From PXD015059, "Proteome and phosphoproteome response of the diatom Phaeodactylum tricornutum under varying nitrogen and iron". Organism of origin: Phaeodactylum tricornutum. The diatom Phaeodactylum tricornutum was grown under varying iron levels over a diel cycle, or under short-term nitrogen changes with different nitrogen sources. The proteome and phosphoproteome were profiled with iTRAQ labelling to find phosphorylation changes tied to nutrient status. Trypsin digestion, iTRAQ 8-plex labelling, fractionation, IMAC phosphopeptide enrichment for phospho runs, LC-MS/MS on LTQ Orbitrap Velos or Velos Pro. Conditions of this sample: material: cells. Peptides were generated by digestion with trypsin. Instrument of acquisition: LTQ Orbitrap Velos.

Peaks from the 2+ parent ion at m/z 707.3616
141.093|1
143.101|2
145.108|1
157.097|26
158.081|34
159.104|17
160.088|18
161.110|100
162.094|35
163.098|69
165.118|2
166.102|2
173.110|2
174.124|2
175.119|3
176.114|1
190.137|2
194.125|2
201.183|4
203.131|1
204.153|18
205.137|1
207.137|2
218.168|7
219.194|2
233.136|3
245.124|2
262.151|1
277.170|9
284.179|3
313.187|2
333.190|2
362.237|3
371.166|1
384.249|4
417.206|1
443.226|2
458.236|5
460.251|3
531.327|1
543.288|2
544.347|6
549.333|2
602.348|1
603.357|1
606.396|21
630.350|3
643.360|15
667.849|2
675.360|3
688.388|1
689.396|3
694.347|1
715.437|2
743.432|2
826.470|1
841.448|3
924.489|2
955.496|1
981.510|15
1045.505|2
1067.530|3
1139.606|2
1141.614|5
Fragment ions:
m/z 175.119: y1 +R
m/z 262.151: y2 +S
m/z 460.251: y4 +PT
m/z 362.237: b1 +[iTRAQ8plex]-G
m/z 694.347: b4 +M[Oxidation]GQ
m/z 245.124: y2-NH3
m/z 443.226: y4-NH3
m/z 543.288: y5-CH4SO
m/z 841.448: y8-CH4SO
m/z 630.350: b4-CH4SO
m/z 743.432: b5-CH4SO
m/z 675.360: p-CH4SO++
Peptide: [iTRAQ8plex]-GM[Oxidation]GQIM[Oxidation]PTSR (very likely)
Backbone bonds with an ion: 5 of 9; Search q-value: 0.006; Protein's organism: Phaeodactylum tricornutum; Measured neutral mass: 1412.709 Da